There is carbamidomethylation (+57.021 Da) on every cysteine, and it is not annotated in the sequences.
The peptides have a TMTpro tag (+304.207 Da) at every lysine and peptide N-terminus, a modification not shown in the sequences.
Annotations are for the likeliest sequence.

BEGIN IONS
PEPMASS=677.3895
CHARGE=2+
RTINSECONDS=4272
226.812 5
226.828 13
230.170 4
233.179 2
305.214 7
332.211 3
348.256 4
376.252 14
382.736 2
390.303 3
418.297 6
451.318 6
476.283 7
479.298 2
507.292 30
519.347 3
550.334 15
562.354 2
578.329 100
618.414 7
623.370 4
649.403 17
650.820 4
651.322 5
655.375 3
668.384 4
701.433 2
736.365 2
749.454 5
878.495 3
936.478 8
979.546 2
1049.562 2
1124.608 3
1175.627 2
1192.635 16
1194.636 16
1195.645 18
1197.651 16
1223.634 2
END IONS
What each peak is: [(936.48, "y8"), (305.21, "cleaved tag"), (618.41, "b3"), (476.28, "y4"), (418.30, "b1"), (749.45, "b4"), (668.38, "precursor-H2O 2+"), (878.50, "b5"), (390.30, "a1"), (519.35, "b2"), (736.37, "y6"), (979.55, "b6")]
Top candidate: ITVMETLSR (90%)
Monoisotopic mass: 1352.7658 Da; Precursor mass error: -1.0 ppm; Explained intensity: 15%; Bond coverage: 6 of 8; Protein: Putative lipoprotein (Bd0296, Q6MR05); Position in protein: 1488-1496; Organism: Bdellovibrio bacteriovorus; Neutral mass: 1352.764 Da; Order not shown by the fragments: L7-R9

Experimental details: The origin of the sample is Bdellovibrio bacteriovorus HD100. Sample details: strain: HD100 and K-12 MG1655; material: cell pellet; genotype: wild type; medium: Ca/HEPES buffer. Enzyme used for proteolysis: trypsin. The experiment used Orbitrap Fusion Lumos as its mass spectrometer.